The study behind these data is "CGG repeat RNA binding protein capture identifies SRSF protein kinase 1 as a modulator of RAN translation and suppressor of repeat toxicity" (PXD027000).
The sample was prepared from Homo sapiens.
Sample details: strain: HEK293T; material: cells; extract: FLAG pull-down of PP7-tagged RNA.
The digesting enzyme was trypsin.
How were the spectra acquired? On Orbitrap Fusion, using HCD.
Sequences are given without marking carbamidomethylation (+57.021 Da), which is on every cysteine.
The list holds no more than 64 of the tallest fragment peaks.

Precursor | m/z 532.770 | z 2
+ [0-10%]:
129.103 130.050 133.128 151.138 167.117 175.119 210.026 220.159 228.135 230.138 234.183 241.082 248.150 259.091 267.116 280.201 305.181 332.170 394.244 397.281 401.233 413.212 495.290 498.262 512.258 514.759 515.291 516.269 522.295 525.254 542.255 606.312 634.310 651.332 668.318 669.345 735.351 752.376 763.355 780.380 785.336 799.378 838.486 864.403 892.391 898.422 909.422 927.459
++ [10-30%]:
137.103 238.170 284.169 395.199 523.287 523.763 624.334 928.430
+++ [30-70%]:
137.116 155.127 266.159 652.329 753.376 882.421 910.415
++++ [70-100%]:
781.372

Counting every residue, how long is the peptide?
8 amino acid residues.

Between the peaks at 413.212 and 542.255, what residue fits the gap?
A residue mass of 129.043, that of glutamate (E), matches the observed gap of 129.043.

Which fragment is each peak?
155.127 y1 +K[+8.0142]; 284.169 y2 +E; 413.212 y3 +E; 542.255 y4 +E; 785.336 y6 +NE; 898.422 y7 +I; 280.201 b2 +R[+10.0083]I; 394.244 b3 +N; 523.287 b4 +E; 652.329 b5 +E; 781.372 b6 +E; 910.415 b7 +E; 137.116 y1-18; 266.159 y2-18; 395.199 y3-18; 763.355 b6-18; 495.290 a4; 624.334 a5; 753.376 a6; 882.421 a7; 523.763 precursor-18^2; 228.135 internal-IN; 241.082 internal-EE-18; 259.091 internal-EE

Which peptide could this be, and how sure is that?
R[+10.0083]INEEEEK[+8.0142]
ID confidence: 99%

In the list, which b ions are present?
b2, b3, b4, b5, b6 and b7.

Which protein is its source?
Protein SREK1IP1 (SREK1IP1, Q8N9Q2), residues 69 to 76.

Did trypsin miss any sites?
None.

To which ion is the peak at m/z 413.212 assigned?
m/z 413.212 is assigned as y3, that is, the last 3 residues (EEK), charge 1+.